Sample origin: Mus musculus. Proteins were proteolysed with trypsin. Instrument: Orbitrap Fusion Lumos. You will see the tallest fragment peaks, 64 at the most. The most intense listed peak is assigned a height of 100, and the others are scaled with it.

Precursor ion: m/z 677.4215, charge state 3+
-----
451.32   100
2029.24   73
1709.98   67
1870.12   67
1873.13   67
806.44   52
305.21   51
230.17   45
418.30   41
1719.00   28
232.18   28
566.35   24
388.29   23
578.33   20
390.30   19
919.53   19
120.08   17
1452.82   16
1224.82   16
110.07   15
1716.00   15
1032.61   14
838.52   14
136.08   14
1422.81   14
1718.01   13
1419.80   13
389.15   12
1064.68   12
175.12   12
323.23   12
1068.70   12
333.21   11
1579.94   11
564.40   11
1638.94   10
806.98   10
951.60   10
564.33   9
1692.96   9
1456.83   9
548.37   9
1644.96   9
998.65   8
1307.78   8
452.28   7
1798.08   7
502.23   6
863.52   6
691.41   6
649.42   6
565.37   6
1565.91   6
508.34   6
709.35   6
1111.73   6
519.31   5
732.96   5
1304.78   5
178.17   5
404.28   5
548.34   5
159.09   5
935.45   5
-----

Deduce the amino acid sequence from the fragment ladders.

From precursor m/z 677.4215 and charge 3+, the neutral mass comes to 2029.243 Da.

y ions, from the C-terminus, starting at water plus a proton (19.018):
y1 451.32: +432.30 = K(+304.21)
y2 566.35: +115.03 = D
y3 998.65: +432.30 = K(+304.21)
y4 1111.73: +113.08 = L/I
y5 1224.82: +113.09 = L/I
Subtracting the last y ion from MH+: 805.43 = a gap that this step does not resolve

b series, read from the N-terminus, starting from a proton (1.007):
b1 418.30: +417.29 = L/I with the terminal +304.21
b2 578.33: +160.03 = C(+57.02)
b3 691.41: +113.08 = L/I
b4 806.44: +115.03 = D
b5 919.53: +113.09 = L/I
b6 1032.61: +113.08 = L/I
b8 1579.94: +547.33 = a gap that may be D + K(+304.21) (this step gives no order)
Delta (MH+ - H2O - last b): 432.30 = K(+304.21)

For the matched peptide, [+304.2071]-IC[+57.0215]LDILK[+304.2071]DK[+304.2071], the calculated mass is 2029.243 Da. The ladders do not distinguish L from I.

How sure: 99%
Peak annotations: 305.21 is cleaved tag, 389.15 is int(C[+57.0215]LD), 390.30 is a1, 418.30 is b1, 451.32 is y1, 502.23 is int(C[+57.0215]LDI), 548.34 is y2-18, 566.35 is y2, 578.33 is b2, 691.41 is b3, 732.96 is b7^2, 806.44 is b4, 806.98 is y8^2, 919.53 is b5, 998.65 is y3, 1032.61 is b6, 1111.73 is y4, 1224.82 is y5, 1579.94 is b8